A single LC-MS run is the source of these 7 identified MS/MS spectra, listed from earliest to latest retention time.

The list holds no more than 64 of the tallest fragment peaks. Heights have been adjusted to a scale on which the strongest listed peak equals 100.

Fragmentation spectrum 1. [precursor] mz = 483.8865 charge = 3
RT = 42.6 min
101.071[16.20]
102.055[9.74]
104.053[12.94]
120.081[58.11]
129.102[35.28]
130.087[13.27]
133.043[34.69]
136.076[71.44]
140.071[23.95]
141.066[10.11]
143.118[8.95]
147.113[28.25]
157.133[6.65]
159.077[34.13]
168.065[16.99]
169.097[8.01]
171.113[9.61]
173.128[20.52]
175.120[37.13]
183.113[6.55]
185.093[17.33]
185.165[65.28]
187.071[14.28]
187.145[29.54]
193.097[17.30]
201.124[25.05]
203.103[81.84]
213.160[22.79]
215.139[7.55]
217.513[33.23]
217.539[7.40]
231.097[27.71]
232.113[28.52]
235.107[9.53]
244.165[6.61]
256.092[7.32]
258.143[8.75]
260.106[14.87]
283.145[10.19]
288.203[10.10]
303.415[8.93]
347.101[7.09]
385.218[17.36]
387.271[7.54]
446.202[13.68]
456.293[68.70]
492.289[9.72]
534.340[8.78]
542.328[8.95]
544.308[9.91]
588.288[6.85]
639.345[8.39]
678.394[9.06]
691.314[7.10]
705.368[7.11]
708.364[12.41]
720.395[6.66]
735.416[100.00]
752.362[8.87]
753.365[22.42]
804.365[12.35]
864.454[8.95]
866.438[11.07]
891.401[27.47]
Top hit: DAC(cam)VISSEFHER (prob. 99%)
Mods: carbamidomethylation on C3 | Molecular formula: C60H92N18O22S | Calculated monoisotopic mass: 1448.6354 Da | Mass error: +1.5 ppm | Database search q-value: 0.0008
Ions assigned: 102.06 (imm E), 120.08 (imm F), 133.04 (imm C(cam)), 159.08 (a2), 175.12 (y1), 187.07 (b2), 347.10 (b3), 446.20 (y7^2+), 588.29 (y4), 804.37 (y6), 891.40 (y7)

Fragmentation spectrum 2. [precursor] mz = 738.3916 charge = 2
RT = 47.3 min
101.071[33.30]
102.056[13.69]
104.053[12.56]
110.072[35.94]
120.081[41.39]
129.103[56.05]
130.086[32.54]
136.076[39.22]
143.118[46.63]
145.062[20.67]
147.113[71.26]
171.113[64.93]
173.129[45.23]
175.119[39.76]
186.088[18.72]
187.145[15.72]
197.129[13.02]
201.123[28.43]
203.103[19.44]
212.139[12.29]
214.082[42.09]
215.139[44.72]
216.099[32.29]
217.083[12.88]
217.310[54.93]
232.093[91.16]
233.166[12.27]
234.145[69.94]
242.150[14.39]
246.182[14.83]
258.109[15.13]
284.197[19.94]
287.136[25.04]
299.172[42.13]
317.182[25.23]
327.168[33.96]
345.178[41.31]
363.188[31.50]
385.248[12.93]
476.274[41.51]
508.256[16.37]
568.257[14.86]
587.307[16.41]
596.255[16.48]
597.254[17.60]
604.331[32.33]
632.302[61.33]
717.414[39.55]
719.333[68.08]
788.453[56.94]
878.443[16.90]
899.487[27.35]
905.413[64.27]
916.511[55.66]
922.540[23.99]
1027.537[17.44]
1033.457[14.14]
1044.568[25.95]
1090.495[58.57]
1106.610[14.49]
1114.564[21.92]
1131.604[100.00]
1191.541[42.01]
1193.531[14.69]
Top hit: SGSISQQALQLESK (prob. 99%)
Mods: none | Molecular formula: C61H106N18O24 | Calculated monoisotopic mass: 1474.7627 Da | Mass error: +4.0 ppm | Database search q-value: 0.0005
Ions assigned: 101.07 (imm Q), 102.06 (imm E), 129.10 (y1-18), 130.09 (y1-17), 145.06 (b2), 147.11 (y1), 214.08 (b3-18), 232.09 (b3), 234.15 (y2), 317.18 (a4), 327.17 (b4-18), 345.18 (b4), 363.19 (y3), 476.27 (y4), 587.31 (y5-17), 604.33 (y5), 717.41 (y6), 788.45 (y7), 899.49 (y8-17), 916.51 (y8), 1027.54 (y9-17), 1044.57 (y9), 1131.60 (y10)

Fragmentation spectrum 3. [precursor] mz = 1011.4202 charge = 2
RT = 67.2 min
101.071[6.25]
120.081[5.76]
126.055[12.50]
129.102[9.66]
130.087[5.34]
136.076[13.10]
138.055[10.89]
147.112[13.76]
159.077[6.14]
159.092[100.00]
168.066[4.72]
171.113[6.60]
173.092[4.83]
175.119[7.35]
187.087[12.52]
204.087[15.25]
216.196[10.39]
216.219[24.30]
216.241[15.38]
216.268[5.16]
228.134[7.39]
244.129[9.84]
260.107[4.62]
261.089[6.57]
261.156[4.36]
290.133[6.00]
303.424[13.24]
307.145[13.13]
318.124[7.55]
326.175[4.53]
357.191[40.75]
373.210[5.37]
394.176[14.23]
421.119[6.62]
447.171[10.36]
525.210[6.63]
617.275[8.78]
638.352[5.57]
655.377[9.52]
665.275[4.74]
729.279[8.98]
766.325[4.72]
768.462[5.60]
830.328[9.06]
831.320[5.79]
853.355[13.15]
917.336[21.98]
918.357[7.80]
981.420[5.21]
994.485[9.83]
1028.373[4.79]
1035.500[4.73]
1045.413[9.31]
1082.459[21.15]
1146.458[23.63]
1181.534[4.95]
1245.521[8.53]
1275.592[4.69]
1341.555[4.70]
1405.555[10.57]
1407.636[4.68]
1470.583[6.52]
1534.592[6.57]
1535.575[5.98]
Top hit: GLWMEC(cam)VTQSTGM(ox)MSC(cam)K (prob. 90%) / GLWMEC(cam)VTQSTGMM(ox)SC(cam)K (prob. 10%)
Mods: carbamidomethylation on C6, oxidation on M13 and carbamidomethylation on C16 | Molecular formula: C81H132N22O28S5 | Calculated monoisotopic mass: 2020.8185 Da | Mass error: +3.6 ppm | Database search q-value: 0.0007
Ions assigned (best match): 101.07 (imm Q), 129.10 (y1-18), 130.09 (y1-17), 147.11 (y1), 159.08 (internal TG), 159.09 (imm W), 171.11 (b2), 260.11 (internal C(cam)V), 261.09 (internal ME), 290.13 (internal WM-28), 307.15 (y2), 318.12 (internal WM), 357.19 (b3), 394.18 (y3), 421.12 (internal MEC(cam)), 447.17 (internal WME), 525.21 (y4), 617.28 (b5), 665.28 (y6-64), 729.28 (y6), 766.33 (y7-64), 830.33 (y7), 853.36 (y8-64), 917.34 (y8), 1028.37 (y9-17), 1045.41 (y9), 1082.46 (y10-64), 1146.46 (y10), 1181.53 (y11-64), 1245.52 (y11), 1341.56 (y12-64), 1405.56 (y12), 1534.59 (y13)

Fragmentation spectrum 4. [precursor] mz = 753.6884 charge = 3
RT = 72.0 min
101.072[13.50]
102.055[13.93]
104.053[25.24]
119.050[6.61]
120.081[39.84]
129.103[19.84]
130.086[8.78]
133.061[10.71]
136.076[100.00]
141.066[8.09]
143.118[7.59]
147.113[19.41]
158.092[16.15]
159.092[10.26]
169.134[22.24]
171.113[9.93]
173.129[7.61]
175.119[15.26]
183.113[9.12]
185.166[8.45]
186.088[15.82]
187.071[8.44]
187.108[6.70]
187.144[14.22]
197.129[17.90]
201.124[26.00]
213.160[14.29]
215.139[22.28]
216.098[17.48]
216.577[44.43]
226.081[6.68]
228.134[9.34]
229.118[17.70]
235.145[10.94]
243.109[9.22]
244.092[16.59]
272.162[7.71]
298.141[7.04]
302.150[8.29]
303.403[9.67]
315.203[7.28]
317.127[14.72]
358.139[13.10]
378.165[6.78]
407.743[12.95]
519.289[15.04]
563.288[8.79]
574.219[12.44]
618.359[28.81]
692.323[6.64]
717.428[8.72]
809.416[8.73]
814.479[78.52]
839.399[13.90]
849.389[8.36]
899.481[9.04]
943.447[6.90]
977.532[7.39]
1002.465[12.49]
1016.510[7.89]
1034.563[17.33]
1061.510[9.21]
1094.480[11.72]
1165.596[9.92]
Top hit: EVM(ox)DTWTSQMGYPVVTVSGR (prob. 90%)
Mods: oxidation on M3 | Molecular formula: C97H151N25O33S2 | Calculated monoisotopic mass: 2258.0348 Da | Mass error: +3.8 ppm | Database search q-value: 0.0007
Ions assigned: 101.07 (imm Q), 102.06 (a1), 104.05 (imm M), 136.08 (imm Y), 158.09 (y1-17), 159.09 (imm W), 169.13 (internal PV-28), 175.12 (y1), 187.11 (internal VS), 197.13 (internal PV), 201.12 (a2), 216.10 (internal SQ), 229.12 (b2), 302.15 (y3-17), 317.13 (internal QMG), 407.74 (y8^2+), 519.29 (y5), 574.22 (b5-18), 618.36 (y6), 717.43 (y7), 814.48 (y8), 1034.56 (y10), 1165.60 (y11)

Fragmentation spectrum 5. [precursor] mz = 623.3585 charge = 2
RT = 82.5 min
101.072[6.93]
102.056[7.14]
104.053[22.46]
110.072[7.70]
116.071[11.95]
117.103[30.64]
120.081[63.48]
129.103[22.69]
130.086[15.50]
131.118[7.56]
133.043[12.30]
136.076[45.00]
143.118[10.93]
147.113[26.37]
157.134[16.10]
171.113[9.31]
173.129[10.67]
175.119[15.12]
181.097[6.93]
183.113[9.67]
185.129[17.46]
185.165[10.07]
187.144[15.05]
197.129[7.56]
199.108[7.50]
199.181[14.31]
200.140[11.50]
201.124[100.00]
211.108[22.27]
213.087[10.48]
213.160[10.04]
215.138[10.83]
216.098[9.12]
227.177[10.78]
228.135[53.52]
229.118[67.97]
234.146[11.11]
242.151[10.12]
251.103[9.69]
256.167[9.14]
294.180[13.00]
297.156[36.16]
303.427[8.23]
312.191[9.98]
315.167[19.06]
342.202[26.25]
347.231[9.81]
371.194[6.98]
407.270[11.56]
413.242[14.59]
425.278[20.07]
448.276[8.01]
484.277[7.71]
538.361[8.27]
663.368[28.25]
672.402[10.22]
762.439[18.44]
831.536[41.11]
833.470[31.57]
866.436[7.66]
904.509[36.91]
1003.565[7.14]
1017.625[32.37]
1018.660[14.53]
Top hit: DILAAVSQTLSK (prob. 99%)
Mods: none | Molecular formula: C54H96N14O19 | Calculated monoisotopic mass: 1244.6976 Da | Mass error: +3.9 ppm | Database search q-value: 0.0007
Ions assigned: 101.07 (imm Q), 129.10 (y1-18), 130.09 (y1-17), 147.11 (y1), 201.12 (a2), 211.11 (b2-18), 229.12 (b2), 234.15 (y2), 242.15 (internal AAV), 256.17 (internal LAA), 297.16 (internal VSQ-18), 315.17 (internal VSQ), 342.20 (b3), 347.23 (y3), 413.24 (b4), 448.28 (y4), 484.28 (b5), 663.37 (y6), 762.44 (y7), 833.47 (y8), 904.51 (y9)

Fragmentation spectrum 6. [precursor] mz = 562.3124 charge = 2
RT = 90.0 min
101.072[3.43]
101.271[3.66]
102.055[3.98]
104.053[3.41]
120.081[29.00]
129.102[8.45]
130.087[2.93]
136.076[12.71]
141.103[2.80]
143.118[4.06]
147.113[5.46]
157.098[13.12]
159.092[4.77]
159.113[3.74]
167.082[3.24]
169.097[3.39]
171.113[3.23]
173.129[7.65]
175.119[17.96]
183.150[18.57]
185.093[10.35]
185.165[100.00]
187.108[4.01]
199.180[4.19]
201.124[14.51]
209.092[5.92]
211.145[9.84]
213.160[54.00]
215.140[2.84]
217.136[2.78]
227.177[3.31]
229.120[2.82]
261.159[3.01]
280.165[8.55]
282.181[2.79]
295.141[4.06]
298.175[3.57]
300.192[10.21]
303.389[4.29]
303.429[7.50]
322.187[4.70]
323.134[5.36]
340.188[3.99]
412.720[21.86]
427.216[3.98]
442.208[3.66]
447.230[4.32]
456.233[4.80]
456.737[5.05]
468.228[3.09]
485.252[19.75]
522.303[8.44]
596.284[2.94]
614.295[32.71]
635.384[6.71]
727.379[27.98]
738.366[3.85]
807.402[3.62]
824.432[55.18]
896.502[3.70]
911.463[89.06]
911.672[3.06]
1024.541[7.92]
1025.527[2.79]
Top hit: VLSPLEYFR (prob. 99%)
Mods: none | Molecular formula: C54H82N12O14 | Calculated monoisotopic mass: 1122.6073 Da | Mass error: +2.6 ppm | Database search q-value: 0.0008
Ions assigned: 102.06 (imm E), 120.08 (imm F), 136.08 (imm Y), 157.10 (internal SP-28), 167.08 (internal SP-18), 173.13 (internal LS-28), 175.12 (y1), 183.15 (internal PL-28), 185.09 (internal SP), 185.17 (a2), 201.12 (internal LS), 211.15 (internal PL), 213.16 (b2), 280.17 (internal LSP-18), 282.18 (b3-18), 298.18 (internal LSP), 300.19 (b3), 322.19 (y2), 340.19 (internal PLE), 412.72 (y6^2+), 427.22 (internal SPLE), 447.23 (y7-18^2+), 456.23 (y7^2+), 456.74 (y7^2+ iso1), 468.23 (y3-17), 485.25 (y3), 596.28 (y4-18), 614.30 (y4), 727.38 (y5), 807.40 (y6-17), 824.43 (y6), 911.46 (y7), 1024.54 (y8)

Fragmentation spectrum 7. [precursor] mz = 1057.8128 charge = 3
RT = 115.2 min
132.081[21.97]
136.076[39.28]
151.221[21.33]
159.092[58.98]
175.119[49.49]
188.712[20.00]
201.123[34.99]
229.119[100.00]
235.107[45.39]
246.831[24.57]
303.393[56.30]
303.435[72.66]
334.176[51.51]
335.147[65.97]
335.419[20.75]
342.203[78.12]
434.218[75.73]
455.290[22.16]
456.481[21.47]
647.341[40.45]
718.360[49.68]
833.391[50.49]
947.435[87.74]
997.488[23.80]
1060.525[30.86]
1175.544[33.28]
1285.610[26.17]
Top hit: VEILYQGSWGTVC(cam)DDSWDLNDANVVC(cam)R (prob. 90%)
Mods: carbamidomethylation on C13 and carbamidomethylation on C26 | Molecular formula: C136H203N37O47S2 | Calculated monoisotopic mass: 3170.4073 Da | Mass error: +2.9 ppm | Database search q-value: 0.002
Ions assigned: 136.08 (imm Y), 159.09 (imm W), 175.12 (y1), 201.12 (a2), 229.12 (b2), 335.15 (y2), 342.20 (b3), 434.22 (y3), 455.29 (b4), 647.34 (y5), 718.36 (y6), 833.39 (y7), 947.44 (y8), 1060.53 (y9), 1175.54 (y10)

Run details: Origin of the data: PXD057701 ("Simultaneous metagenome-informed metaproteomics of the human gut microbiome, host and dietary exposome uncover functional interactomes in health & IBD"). Species in the dataset: Homo sapiens and Mus musculus. Protein cleavage by trypsin. Precursors were fragmented using HCD.